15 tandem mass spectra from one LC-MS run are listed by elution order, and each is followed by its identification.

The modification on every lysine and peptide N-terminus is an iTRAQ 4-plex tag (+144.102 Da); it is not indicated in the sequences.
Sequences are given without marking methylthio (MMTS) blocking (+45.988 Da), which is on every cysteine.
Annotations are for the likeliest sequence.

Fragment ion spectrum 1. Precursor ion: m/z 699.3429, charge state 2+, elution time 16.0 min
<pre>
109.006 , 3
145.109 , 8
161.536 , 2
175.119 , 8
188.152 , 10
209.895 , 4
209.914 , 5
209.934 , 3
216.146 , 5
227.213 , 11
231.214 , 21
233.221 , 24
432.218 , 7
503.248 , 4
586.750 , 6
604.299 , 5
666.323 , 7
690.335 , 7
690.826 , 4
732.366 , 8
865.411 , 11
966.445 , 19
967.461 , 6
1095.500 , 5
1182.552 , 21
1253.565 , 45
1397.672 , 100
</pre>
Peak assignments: 145.109 = cleaved tag | 175.119 = y1+ | 188.152 = a1+ | 216.146 = b1+ | 432.218 = b3+ | 503.248 = y4+ | 604.299 = b5+ | 666.323 = y5+ | 690.335 = parent-H2O++ | 690.826 = parent-NH3++ | 732.366 = b6+ | 865.411 = y7+ | 1095.500 = y9+ | 1182.552 = y10+ | 1397.672 = parent+
Ranked matches:
1. ASETAQYAQER (99%)
Precursor error: +0.6 ppm | Intensity explained: 59%

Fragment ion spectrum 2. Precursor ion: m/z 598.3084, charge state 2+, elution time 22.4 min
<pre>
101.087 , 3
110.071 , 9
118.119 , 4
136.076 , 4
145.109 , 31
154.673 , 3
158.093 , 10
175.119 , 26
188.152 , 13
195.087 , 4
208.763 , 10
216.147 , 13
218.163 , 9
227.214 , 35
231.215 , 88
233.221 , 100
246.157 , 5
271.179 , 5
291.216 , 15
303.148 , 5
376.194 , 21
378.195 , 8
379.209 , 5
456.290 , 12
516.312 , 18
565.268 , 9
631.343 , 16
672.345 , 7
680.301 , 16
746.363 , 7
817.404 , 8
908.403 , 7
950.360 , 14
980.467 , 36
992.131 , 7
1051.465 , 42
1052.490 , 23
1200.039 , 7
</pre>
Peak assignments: 136.076 = imm(Y) | 145.109 = cleaved tag | 158.093 = y1-NH3+ | 175.119 = y1+ | 188.152 = a1+ | 216.147 = b1+ | 271.179 = y2-NH3+ | 379.209 = b2+ | 516.312 = y4+ | 565.268 = b4+ | 631.343 = y5+ | 680.301 = b5+ | 746.363 = y6+ | 817.404 = y7+ | 908.403 = b7+ | 980.467 = y8+
Ranked matches:
1. AYADDEVIR (99%)
Precursor error: +1.7 ppm | Intensity explained: 34%

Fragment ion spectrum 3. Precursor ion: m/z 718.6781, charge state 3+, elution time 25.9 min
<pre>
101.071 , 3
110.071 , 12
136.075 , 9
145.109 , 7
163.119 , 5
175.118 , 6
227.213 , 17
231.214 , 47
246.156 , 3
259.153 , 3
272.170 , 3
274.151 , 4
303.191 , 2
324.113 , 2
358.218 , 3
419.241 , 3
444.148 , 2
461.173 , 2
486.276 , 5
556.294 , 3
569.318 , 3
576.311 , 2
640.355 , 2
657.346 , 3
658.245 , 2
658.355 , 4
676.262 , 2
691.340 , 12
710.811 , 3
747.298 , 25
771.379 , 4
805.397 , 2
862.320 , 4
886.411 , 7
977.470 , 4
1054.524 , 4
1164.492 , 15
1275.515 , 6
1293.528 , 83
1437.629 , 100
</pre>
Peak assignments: 101.071 = imm(Q) | 110.071 = imm(H) | 136.075 = imm(Y) | 145.109 = cleaved tag | 175.118 = y1+ | 259.153 = b1+ | 272.170 = y2+ | 358.218 = b2+ | 419.241 = y3+ | 486.276 = b3+ | 556.294 = y4+ | 569.318 = b4-H2O+ | 640.355 = b5-H2O+ | 657.346 = y5+ | 658.355 = b5+ | 771.379 = y6+ | 805.397 = b6+ | 886.411 = y7+
Ranked matches:
1. NVQTAM(ox)SGGYVDNTHFPR (99%)
Precursor error: +2.0 ppm | Intensity explained: 19%

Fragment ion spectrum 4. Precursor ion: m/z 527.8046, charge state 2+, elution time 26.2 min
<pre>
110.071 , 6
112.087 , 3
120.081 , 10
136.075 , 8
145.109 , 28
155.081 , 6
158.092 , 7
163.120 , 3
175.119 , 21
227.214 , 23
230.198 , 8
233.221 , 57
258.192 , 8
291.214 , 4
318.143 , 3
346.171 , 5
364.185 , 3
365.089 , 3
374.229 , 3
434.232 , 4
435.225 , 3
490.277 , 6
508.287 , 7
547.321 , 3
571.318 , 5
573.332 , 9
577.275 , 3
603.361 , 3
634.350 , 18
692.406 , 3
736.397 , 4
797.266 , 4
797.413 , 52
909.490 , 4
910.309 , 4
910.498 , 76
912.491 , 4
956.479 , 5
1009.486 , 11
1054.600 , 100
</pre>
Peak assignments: 112.087 = imm(R-NH3) | 136.075 = imm(Y) | 145.109 = cleaved tag | 158.092 = y1-NH3+ | 175.119 = y1+ | 230.198 = a1+ | 258.192 = b1+ | 346.171 = y3-NH3+ | 364.185 = int YSI | 434.232 = y4+ | 435.225 = int YSIA | 490.277 = b3-H2O+ | 508.287 = b3+ | 547.321 = y5+ | 603.361 = b4-H2O+ | 634.350 = y6+ | 692.406 = b5+ | 797.413 = y7+ | 1054.600 = parent+
Ranked matches:
1. LYSIASTR (99%)
Precursor error: +0.6 ppm | Intensity explained: 54%

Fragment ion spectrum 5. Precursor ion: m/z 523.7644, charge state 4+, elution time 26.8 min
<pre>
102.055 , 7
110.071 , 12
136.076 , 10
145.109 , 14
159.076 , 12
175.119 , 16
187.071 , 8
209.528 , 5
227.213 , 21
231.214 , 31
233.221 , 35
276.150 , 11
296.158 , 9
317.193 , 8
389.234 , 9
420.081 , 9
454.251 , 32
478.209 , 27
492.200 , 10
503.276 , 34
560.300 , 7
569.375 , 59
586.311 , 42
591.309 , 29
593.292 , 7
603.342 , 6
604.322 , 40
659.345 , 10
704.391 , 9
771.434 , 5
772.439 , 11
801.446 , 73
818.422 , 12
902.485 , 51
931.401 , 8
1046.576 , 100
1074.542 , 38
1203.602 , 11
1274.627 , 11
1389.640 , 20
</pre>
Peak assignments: 102.055 = imm(E) | 110.071 = imm(H) | 145.109 = cleaved tag | 159.076 = int DA-CO | 175.119 = y1+ | 187.071 = int DA | 276.150 = b1+ | 296.158 = y5++ | 317.193 = y3+ | 389.234 = b2+ | 454.251 = y4+ | 503.276 = b3+ | 586.311 = b4-H2O+ | 591.309 = y5+ | 593.292 = y11-H2O++ | 604.322 = b4+ | 704.391 = y6+ | 801.446 = y7+ | 818.422 = b6+ | 902.485 = y8+ | 1074.542 = y10+ | 1274.627 = y12+ | 1389.640 = y13+
Ranked matches:
1. MLNTVDAEGDTPLHHAAR (99%)
Precursor error: -0.2 ppm | Intensity explained: 58%

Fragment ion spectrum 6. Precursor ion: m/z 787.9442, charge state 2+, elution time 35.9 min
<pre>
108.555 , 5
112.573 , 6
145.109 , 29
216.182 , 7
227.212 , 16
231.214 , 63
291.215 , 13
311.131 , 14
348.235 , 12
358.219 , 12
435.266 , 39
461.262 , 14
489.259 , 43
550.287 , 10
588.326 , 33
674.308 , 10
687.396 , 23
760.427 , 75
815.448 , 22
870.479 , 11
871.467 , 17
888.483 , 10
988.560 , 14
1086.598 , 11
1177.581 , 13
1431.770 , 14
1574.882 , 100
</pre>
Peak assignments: 145.109 = cleaved tag | 216.182 = a1+ | 291.215 = y1+ | 348.235 = y2+ | 358.219 = b3+ | 435.266 = y3+ | 461.262 = a4+ | 489.259 = b4+ | 550.287 = y4+ | 588.326 = b5+ | 687.396 = b6+ | 760.427 = y6+ | 815.448 = b7+ | 870.479 = y7-H2O+ | 871.467 = y7-NH3+ | 888.483 = y7+ | 1574.882 = parent+
Ranked matches:
1. VGGMVVQPLDSGK (99%)
Precursor error: -0.2 ppm | Intensity explained: 74%

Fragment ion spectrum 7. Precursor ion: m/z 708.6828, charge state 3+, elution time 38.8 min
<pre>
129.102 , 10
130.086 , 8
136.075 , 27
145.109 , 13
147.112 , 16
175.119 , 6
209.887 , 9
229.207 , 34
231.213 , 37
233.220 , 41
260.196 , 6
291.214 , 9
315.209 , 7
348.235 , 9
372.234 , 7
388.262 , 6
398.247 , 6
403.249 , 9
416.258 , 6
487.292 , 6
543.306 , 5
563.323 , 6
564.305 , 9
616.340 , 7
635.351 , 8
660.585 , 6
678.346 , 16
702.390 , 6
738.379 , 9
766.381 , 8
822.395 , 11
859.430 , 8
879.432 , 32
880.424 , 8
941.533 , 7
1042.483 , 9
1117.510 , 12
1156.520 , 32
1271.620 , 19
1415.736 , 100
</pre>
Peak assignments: 145.109 = cleaved tag | 291.214 = y1+ | 348.235 = y2+ | 487.292 = b3+ | 564.305 = y4+ | 616.340 = b4+ | 635.351 = y5+ | 766.381 = y6+ | 859.430 = b6+ | 1117.510 = b8+
Ranked matches:
1. TLQEENEEIGAMASEGK (90%)
Precursor error: -1.4 ppm | Intensity explained: 15%

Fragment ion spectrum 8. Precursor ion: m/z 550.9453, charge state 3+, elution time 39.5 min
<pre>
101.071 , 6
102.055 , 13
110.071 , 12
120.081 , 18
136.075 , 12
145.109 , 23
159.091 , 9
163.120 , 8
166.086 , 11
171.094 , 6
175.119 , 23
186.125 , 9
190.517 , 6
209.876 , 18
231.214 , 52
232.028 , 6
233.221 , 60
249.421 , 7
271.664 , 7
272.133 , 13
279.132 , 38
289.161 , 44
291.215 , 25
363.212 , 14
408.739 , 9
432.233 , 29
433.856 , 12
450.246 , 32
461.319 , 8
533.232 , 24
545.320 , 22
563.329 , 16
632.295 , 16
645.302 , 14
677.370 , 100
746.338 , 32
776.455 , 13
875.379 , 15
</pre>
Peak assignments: 102.055 = imm(E) | 120.081 = imm(F) | 145.109 = cleaved tag | 175.119 = y1+ | 272.133 = y2-NH3+ | 289.161 = y2+ | 363.212 = b2+ | 432.233 = b3-H2O+ | 450.246 = b3+ | 533.232 = y4+ | 545.320 = b4-H2O+ | 563.329 = b4+ | 632.295 = y5+ | 677.370 = b5+ | 746.338 = y6+ | 776.455 = b6+ | 875.379 = y7+
Ranked matches:
1. FASINVENVEDNR (99%)
Precursor error: +0.6 ppm | Intensity explained: 57%

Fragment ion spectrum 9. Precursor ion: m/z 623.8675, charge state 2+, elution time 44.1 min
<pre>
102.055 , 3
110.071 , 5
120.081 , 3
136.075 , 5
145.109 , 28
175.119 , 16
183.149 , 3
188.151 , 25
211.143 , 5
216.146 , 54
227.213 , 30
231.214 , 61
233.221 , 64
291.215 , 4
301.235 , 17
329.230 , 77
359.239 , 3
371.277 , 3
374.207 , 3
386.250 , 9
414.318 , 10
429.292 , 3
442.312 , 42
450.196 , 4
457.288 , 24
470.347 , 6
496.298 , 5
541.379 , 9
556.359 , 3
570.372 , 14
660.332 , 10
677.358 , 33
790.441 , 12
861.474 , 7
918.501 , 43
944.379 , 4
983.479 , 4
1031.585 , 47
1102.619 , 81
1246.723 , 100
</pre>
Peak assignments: 102.055 = imm(E) | 136.075 = imm(Y) | 145.109 = cleaved tag | 175.119 = y1+ | 183.149 = int LP-CO | 188.151 = a1+ | 211.143 = int LP | 216.146 = b1+ | 301.235 = a2+ | 329.230 = b2+ | 374.207 = int PLY | 386.250 = b3+ | 429.292 = a4+ | 450.196 = y3-NH3+ | 457.288 = b4+ | 570.372 = b5+ | 660.332 = y5-NH3+ | 677.358 = y5+ | 790.441 = y6+ | 861.474 = y7+ | 918.501 = y8+ | 1031.585 = y9+ | 1246.723 = parent+
Ranked matches:
1. ALGALPLYER (99%)
Precursor error: +0.1 ppm | Intensity explained: 62%

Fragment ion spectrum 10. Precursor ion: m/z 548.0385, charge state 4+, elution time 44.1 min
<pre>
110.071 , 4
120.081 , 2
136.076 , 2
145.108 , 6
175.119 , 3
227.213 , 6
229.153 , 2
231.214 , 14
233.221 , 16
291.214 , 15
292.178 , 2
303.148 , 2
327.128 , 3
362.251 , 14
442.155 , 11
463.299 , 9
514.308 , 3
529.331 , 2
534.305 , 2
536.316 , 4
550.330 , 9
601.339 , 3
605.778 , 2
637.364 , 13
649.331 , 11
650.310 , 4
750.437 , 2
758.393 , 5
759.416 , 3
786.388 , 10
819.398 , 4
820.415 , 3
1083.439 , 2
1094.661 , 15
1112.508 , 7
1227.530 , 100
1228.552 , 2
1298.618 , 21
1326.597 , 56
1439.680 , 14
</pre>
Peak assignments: 110.071 = imm(H) | 120.081 = imm(F) | 145.108 = cleaved tag | 291.214 = y1+ | 292.178 = b1+ | 327.128 = int PGGD | 362.251 = y2+ | 442.155 = int PGGDD | 463.299 = y3+ | 534.305 = b3+ | 550.330 = y4+ | 637.364 = y5+ | 649.331 = b4+ | 750.437 = y6+ | 758.393 = a5+ | 786.388 = b5+ | 820.415 = b14++ | 1112.508 = b9+ | 1227.530 = b10+ | 1298.618 = a11+ | 1326.597 = b11+ | 1439.680 = b12+
Ranked matches:
1. FLEDHPGGDDVLLSSTAK (99%)
Precursor error: -0.3 ppm | Intensity explained: 78%

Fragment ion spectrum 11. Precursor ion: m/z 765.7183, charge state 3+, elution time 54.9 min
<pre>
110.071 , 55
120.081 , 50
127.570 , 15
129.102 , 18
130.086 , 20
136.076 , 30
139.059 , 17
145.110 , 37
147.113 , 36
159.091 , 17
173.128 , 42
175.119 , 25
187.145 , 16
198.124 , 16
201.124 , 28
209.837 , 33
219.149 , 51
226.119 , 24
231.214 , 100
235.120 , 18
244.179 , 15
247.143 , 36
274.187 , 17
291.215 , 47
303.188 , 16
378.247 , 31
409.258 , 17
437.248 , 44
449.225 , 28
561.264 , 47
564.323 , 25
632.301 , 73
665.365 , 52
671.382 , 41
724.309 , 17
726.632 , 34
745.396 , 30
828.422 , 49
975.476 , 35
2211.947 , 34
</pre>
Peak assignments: 120.081 = imm(F) | 136.076 = imm(Y) | 145.110 = cleaved tag | 159.091 = imm(W) | 274.187 = y1-NH3+ | 291.215 = y1+ | 378.247 = y2+ | 561.264 = b4+ | 564.323 = y3+ | 632.301 = b5+ | 665.365 = y4+ | 745.396 = b6+ | 828.422 = y5+
Ranked matches:
1. ETADAITSANTTFYTWSK (90%)
Precursor error: +0.9 ppm | Intensity explained: 38%

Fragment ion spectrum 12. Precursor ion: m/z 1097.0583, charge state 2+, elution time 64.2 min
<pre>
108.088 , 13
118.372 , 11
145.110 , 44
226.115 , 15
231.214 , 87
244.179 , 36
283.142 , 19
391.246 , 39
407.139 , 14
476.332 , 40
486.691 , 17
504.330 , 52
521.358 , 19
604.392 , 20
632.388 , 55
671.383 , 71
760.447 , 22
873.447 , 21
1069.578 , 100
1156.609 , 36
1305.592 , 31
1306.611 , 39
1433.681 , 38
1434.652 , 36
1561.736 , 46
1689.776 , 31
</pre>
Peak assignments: 145.110 = cleaved tag | 244.179 = b1+ | 391.246 = b2+ | 476.332 = a3+ | 504.330 = b3+ | 604.392 = a4+ | 632.388 = b4+ | 671.383 = y6+ | 760.447 = b5+ | 873.447 = y8+ | 1069.578 = y10+ | 1156.609 = y11+ | 1305.592 = y12+ | 1433.681 = y13+ | 1561.736 = y14+ | 1689.776 = y15+
Ranked matches:
1. VFLQQQCSPVAMPQSLAR (99%)
Precursor error: -0.3 ppm | Intensity explained: 72%

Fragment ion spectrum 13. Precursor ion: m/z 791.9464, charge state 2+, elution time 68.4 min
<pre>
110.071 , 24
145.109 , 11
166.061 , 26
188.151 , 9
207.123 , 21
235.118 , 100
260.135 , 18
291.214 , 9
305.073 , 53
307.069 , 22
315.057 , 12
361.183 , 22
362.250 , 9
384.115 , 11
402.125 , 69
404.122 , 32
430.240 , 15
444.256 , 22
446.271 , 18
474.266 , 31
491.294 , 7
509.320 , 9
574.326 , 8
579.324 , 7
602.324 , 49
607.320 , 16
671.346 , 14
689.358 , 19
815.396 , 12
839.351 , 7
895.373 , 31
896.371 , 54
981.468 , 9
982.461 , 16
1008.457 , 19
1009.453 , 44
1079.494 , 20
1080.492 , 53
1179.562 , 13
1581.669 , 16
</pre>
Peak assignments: 145.109 = cleaved tag | 291.214 = y1+ | 362.250 = y2+ | 444.256 = b3+ | 509.320 = y3+ | 579.324 = a4+ | 607.320 = b4+
Ranked matches:
1. VEAYWPALFAK (90%)
Precursor error: -1.0 ppm | Intensity explained: 9%

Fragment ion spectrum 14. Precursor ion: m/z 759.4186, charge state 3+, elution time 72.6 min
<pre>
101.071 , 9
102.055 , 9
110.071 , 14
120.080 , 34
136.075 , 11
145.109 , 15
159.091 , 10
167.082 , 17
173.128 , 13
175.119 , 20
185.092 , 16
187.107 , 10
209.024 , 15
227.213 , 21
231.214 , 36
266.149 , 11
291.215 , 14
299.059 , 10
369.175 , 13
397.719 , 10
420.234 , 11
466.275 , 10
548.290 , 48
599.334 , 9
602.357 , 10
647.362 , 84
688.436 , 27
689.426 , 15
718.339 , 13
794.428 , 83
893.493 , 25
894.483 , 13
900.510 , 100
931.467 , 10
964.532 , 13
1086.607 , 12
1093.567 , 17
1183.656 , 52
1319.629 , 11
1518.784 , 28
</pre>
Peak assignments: 101.071 = imm(Q) | 102.055 = imm(E) | 120.080 = imm(F) | 145.109 = cleaved tag | 167.082 = int PS-H2O | 175.119 = y1+ | 185.092 = int PS | 187.107 = int SV | 420.234 = b2+ | 548.290 = b3+ | 647.362 = b4+ | 688.436 = y6+ | 794.428 = b5+ | 893.493 = b6+ | 900.510 = y8+ | 964.532 = b7+ | 1086.607 = y10+ | 1093.567 = b8+ | 1183.656 = y11+
Ranked matches:
1. FQQVFVAEPSVPDTVSILR (99%)
Precursor error: +0.2 ppm | Intensity explained: 67%

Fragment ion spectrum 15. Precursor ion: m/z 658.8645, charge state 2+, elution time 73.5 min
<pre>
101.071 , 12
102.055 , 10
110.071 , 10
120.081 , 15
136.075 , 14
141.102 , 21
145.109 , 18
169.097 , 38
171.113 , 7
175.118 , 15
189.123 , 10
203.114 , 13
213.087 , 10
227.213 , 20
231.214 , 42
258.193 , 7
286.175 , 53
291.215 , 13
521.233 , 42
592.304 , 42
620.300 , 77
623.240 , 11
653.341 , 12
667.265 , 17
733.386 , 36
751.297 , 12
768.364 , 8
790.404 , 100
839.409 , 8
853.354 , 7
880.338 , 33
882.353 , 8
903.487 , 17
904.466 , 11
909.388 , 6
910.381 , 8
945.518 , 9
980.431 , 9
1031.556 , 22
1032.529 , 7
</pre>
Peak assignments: 101.071 = imm(Q) | 141.102 = int PA-CO | 145.109 = cleaved tag | 169.097 = int PA | 171.113 = y2-H2O+ | 189.123 = y2+ | 258.193 = b1+ | 286.175 = y3+ | 521.233 = b4+ | 592.304 = a5+ | 620.300 = b5+ | 733.386 = b6+ | 790.404 = b7+ | 903.487 = b8+ | 1031.556 = b9+
Ranked matches:
1. IGCGVIGIQPAV (99%)
Precursor error: +2.3 ppm | Intensity explained: 61%

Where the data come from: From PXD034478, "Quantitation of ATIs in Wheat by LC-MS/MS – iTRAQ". The study's record names Triticum aestivum and Triticum turgidum subsp. durum. Experimental condition: material: wholemeal flour (grain); extract: total extractable protein (50% 1-propanol, Tris-HCl, DTT), tryptic peptides; itraq mix: control cultivar (114, 116) and ATI-silenced line (115, 117). Protease: trypsin. MS/MS acquired on Q Exactive HF.